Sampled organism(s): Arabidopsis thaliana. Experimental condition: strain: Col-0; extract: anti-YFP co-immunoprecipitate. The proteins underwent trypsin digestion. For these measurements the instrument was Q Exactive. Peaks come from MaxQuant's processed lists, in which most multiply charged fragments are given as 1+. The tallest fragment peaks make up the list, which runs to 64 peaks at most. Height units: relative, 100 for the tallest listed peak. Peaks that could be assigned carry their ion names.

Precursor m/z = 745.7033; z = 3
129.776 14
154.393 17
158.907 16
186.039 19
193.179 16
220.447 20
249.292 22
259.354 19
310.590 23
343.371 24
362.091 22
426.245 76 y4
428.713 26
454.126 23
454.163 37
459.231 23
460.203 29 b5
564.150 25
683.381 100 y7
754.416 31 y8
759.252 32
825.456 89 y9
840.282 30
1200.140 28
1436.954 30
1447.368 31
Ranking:
* DTSGVSEVIYDMIAAGLSPGPR - 60%
Measured neutral mass: 2234.088 Da